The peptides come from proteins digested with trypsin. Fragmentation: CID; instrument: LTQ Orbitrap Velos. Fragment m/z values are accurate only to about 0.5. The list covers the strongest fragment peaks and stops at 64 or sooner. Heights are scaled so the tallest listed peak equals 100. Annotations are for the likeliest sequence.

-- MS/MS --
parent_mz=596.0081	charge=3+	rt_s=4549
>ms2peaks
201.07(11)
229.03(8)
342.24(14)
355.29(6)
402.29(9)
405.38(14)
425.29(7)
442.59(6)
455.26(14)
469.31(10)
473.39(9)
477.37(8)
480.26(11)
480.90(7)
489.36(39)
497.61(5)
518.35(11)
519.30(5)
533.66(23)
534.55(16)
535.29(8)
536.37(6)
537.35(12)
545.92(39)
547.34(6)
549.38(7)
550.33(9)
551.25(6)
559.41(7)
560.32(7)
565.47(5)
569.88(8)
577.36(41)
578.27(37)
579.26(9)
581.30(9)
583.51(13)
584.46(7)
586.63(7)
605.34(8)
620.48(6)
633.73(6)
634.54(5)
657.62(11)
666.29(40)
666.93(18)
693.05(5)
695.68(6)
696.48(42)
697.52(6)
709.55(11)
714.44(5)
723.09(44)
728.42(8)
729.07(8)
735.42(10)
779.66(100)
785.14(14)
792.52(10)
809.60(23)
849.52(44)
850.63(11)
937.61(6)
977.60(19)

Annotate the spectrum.
402.29 y_4
473.39 y_5
620.48 y_6
735.42 y_7
792.52 y_8
849.52 y_9
425.29 y_9++
977.60 y_10
489.36 y_10++
545.92 y_11++
666.29 y_13++
723.09 y_14++
779.66 y_15++
342.24 b_3
583.51 b_5
696.48 b_6
809.60 b_7
937.61 b_8
469.31 b_8++
693.05 b_13++
728.42 b_14++
785.14 b_15++
480.26 y_10-H2O++
565.47 b_5-H2O
455.26 b_4 or y_5-H2O
657.62 b_12++ or y_13-H2O++
584.46 b_5 isotope
697.52 b_6 isotope
850.63 y_9 isotope

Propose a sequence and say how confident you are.
DILIQLLQGGDFAALAK - secure, 99%

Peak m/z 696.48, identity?
m/z 696.48 is assigned as b_6, that is, the first 6 residues (DILIQL), charge 1+.